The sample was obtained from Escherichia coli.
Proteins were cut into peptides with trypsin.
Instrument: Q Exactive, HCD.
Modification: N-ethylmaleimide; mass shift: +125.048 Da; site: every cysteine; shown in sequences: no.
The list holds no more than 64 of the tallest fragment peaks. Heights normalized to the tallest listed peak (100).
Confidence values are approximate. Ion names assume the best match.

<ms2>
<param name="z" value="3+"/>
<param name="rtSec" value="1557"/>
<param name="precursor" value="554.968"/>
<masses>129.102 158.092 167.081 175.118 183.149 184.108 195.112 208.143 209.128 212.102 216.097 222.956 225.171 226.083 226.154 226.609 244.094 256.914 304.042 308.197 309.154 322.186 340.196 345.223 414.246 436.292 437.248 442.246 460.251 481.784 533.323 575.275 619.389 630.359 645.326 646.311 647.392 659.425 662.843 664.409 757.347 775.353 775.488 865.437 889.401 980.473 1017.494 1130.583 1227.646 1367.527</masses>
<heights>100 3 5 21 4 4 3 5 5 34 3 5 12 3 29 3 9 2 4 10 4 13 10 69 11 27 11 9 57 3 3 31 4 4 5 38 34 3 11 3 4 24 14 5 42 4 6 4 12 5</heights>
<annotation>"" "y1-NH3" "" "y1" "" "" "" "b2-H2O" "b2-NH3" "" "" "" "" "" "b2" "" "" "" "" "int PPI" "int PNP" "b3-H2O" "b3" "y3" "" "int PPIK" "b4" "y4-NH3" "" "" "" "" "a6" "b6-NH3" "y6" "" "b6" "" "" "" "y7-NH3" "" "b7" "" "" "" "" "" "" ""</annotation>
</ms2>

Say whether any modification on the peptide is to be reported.
None.

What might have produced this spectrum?
KPNPPIKNEADNGLR (almost certain)

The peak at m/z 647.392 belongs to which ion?
Identity of m/z 647.392: b6 - the first 6 residues (KPNPPI), charge 1+.